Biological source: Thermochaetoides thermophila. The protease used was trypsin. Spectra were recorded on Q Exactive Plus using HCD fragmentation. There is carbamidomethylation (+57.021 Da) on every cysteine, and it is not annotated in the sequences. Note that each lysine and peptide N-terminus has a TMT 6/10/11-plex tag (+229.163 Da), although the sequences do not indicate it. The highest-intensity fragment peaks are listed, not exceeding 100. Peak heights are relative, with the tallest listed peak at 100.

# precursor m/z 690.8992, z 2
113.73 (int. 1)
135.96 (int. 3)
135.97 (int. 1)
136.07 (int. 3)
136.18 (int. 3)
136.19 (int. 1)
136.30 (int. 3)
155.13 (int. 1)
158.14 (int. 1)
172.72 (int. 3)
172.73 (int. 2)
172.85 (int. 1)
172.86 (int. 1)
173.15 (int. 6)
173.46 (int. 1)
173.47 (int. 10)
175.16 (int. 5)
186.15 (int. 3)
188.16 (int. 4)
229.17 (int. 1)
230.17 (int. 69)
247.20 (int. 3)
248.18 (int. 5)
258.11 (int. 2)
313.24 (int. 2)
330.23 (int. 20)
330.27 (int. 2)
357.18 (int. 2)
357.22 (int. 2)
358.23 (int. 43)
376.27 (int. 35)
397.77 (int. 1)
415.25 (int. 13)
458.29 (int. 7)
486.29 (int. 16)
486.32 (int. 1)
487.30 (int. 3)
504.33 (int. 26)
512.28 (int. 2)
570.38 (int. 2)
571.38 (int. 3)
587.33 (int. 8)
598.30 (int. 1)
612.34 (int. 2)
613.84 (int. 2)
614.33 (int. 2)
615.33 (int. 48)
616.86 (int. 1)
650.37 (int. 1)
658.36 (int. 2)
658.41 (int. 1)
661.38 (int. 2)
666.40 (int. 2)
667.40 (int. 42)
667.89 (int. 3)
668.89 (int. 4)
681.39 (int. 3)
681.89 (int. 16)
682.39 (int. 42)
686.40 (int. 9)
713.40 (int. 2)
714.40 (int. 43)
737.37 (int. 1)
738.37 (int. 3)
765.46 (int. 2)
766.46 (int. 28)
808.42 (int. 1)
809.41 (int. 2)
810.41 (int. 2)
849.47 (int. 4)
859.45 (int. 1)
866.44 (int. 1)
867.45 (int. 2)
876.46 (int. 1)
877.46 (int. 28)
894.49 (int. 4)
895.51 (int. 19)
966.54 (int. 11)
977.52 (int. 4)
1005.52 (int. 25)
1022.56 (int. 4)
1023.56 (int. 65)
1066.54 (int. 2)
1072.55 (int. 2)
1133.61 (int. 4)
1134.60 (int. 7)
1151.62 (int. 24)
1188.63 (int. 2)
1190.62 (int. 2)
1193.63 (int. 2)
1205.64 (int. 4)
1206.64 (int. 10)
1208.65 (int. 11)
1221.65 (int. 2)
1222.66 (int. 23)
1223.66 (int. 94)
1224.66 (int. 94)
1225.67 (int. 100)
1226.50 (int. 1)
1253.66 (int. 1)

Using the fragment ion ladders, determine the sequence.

Precursor neutral mass is 1379.784 Da (m/z 690.8992, charge state 2+).

For the y series, read from the C-terminus and start from water plus a proton (19.018):
y1 376.27: +357.25 = K(+229.16)
y2 504.33: +128.06 = Q
y3 667.40: +163.07 = Y
y4 766.46: +99.06 = V
y5 895.51: +129.05 = E
y6 966.54: +71.03 = A
y7 1023.56: +57.02 = G
From the last y ion up to MH+: 357.23 = Q with the terminal +229.16

Reading from the N-terminal end, the b series starts at a proton (1.007):
b1 358.23: +357.22 = Q with the terminal +229.16
b2 415.25: +57.02 = G
b3 486.29: +71.04 = A
b4 615.33: +129.04 = E
b5 714.40: +99.07 = V
b6 877.46: +163.06 = Y
b7 1005.52: +128.06 = Q
Remainder from the last b ion to MH+ minus water: 357.26 = K(+229.16)

Spectrum assigned to QGAEVYQK (calc. 1379.781 Da).

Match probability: 0.99
Fragment annotation:
136.07,imm(Y)
230.17,cleaved tag
258.11,int GAE
330.23,a1+
357.18,int GAEV
358.23,b1+
376.27,y1+
415.25,b2+
458.29,a3+
486.29,b3+
486.32,y2-H2O+
487.30,y2-NH3+
504.33,y2+
587.33,a4+
598.30,b4-NH3+
615.33,b4+
650.37,y3-NH3+
667.40,y3+
681.89,parent-H2O++
682.39,parent-NH3++
686.40,a5+
714.40,b5+
766.46,y4+
849.47,a6+
859.45,b6-H2O+
877.46,b6+
895.51,y5+
966.54,y6+
977.52,a7+
1005.52,b7+
1023.56,y7+